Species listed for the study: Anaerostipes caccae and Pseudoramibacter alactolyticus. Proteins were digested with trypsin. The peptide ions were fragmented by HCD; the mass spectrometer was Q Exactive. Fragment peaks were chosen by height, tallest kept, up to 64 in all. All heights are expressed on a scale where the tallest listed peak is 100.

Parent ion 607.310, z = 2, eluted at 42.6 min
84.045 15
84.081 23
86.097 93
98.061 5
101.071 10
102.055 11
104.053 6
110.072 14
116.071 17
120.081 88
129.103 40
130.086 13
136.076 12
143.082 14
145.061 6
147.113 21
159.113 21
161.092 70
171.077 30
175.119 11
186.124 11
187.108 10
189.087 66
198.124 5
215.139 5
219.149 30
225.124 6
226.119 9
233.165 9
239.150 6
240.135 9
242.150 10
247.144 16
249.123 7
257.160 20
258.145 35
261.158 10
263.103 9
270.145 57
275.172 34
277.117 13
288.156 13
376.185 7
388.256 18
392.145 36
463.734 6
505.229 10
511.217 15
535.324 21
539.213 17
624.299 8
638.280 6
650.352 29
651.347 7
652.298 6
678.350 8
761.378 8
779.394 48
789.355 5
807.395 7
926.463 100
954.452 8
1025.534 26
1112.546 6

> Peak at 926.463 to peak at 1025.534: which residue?
The match is valine (V): gap 99.071, residue mass 99.068.

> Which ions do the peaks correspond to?
84.045 [Imm-E-H2O]; 84.081 [Imm-K-NH3]; 86.097 [Imm-L/I]; 101.071 [Imm-Q]; 102.055 [Imm-E]; 120.081 [Imm-F]; 129.103 [y1-H2O]; 130.086 [y1-NH3]; 147.113 [y1]; 159.113 [int SV-CO]; 161.092 [a2]; 171.077 [b2-H2O]; 187.108 [int SV]; 189.087 [b2]; 219.149 [int VF-CO]; 233.165 [int FI-CO]; 242.150 [int IQ]; 247.144 [int VF]; 249.123 [int FE-CO]; 257.160 [y2-H2O]; 258.145 [y2-NH3]; 261.158 [int FI]; 263.103 [int DF]; 270.145 [b3-H2O]; 275.172 [y2]; 277.117 [int FE]; 288.156 [b3]; 376.185 [int VFE]; 388.256 [y3]; 392.145 [int FED]; 463.734 [y7++]; 505.229 [int EDFI]; 535.324 [y4]; 539.213 [int FEDF]; 650.352 [y5]; 761.378 [y6-H2O]; 779.394 [y6]; 926.463 [y7]; 1025.534 [y8]

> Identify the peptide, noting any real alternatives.
* TSVFEDFIQK (prob. 0.99)

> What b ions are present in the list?
b2 and b3.

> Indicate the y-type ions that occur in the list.
y1, y2, y3, y4, y5, y6, y7 and y8.

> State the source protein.
Electron transfer flavoprotein FAD-binding domain protein (etfA, B0MCR0, Anaerostipes caccae), residues 147 to 156.

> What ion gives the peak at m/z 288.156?
Peak at m/z 288.156, assigned b3: the first 3 residues (TSV), charge 1+.